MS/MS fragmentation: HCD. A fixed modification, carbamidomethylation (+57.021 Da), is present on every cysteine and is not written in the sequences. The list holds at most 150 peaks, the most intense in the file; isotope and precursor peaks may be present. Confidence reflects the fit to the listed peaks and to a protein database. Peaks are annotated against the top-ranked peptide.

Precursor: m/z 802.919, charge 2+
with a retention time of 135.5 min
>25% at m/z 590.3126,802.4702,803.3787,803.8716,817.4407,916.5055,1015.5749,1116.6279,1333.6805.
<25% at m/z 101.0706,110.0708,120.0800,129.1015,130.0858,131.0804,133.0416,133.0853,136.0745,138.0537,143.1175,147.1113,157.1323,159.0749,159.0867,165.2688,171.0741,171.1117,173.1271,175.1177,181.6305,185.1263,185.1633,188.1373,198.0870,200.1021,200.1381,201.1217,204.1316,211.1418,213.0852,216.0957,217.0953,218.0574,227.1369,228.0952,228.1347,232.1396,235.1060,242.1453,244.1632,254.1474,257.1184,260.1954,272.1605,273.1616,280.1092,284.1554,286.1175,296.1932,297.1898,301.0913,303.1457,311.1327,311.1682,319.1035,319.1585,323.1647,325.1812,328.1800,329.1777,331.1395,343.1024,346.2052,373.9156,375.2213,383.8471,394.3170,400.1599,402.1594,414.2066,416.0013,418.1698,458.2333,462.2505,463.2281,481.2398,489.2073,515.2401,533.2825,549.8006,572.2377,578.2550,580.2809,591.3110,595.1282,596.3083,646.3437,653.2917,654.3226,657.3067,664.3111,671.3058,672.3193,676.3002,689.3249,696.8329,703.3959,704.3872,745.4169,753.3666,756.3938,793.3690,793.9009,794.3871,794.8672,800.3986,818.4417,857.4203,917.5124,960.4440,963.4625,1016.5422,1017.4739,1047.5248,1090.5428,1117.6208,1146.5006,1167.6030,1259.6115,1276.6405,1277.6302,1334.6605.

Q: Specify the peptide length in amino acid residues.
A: Residue count: 16.

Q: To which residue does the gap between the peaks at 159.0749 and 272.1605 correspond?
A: The gap is 113.0856, which matches leucine or isoleucine (L/I), residue mass 113.0841.

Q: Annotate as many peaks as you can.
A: y1-H2O 129.10, y1-NH3 130.09, a2 131.08, imm. C(cam) 133.04, int. IG-CO 143.12, y1 147.11, int. AI-CO 157.13, b2 159.07, int. IG 171.11, int. TV-CO 173.13, int. AI 185.13, int. GAS-H2O 198.09, int. NI-CO 200.14, int. TV 201.12, int. GAS 216.10, int. GC 218.06, int. NI 228.13, a3 244.16, b3-H2O 254.15, y2 260.20, b3 272.16, b3 iso1 273.16, b4-H2O 311.17, int. GCT 319.10, b4 329.18, int. IGC 331.14, y3 375.22, int. GCTV 418.17, y4 462.25, b5 489.21, y5 533.28, y11-H2O++ 549.80, b6-H2O 572.24, y6 590.31, y6 iso1 591.31, b7-H2O 671.31, b7 689.32, y7 703.40, parent-H2O++ 793.90, parent-NH3++ 794.39, y8-NH3 800.40, y8 817.44, y8 iso1 818.44, y9 916.51, y9 iso1 917.51, y10 1015.57, y11 1116.63, y12-NH3 1259.61, y12 1276.64, y13 1333.68

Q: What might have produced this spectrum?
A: SAIGCTVVNIGASDLK, near certain

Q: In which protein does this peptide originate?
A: Plastin-1 (PLS1, Q14651), residues 204 to 219.